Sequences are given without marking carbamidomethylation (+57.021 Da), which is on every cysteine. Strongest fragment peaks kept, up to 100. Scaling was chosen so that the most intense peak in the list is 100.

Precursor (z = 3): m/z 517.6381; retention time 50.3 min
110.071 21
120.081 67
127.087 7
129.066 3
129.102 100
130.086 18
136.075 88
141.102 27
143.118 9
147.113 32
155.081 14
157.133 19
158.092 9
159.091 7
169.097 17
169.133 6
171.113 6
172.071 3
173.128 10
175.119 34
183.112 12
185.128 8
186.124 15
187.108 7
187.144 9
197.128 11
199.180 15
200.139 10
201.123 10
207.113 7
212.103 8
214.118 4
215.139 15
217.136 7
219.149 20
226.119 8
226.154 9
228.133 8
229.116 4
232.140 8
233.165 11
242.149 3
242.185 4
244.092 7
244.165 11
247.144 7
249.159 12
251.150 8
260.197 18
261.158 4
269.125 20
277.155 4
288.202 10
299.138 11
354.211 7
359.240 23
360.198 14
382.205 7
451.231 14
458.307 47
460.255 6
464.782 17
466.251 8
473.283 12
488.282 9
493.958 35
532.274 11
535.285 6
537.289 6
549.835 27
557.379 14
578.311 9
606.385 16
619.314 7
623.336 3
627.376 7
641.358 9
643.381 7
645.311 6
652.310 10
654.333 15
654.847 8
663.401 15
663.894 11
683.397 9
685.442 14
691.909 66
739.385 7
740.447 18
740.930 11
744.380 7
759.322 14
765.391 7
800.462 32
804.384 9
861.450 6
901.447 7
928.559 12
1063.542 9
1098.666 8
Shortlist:
1. APGNLGLKDQVVALR [secure, 99%]
PTMs: none
Chemical formula: C68H119N21O20
Monoisotopic mass: 1549.8940 Da
Matched intensity: 31%
Bonds covered: 12 of 14
Marked peaks:
- 141.102: a2
- 158.092: y1-NH3
- 169.097: b2
- 175.119: y1
- 226.119: b3
- 269.125: PGN internal
- 288.202: y2
- 359.240: y3
- 382.205: PGNL internal
- 458.307: y4
- 464.782: y8²⁺
- 493.958: y14³⁺
- 549.835: y10²⁺
- 557.379: y5
- 663.401: y12²⁺
- 683.397: y13-NH3²⁺
- 685.442: y6
- 691.909: y13²⁺
- 800.462: y7
- 928.559: y8
- 1098.666: y10

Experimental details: This sample is of Nasonia vitripennis origin. Cleavage enzyme: trypsin. Instrument = Q Exactive HF.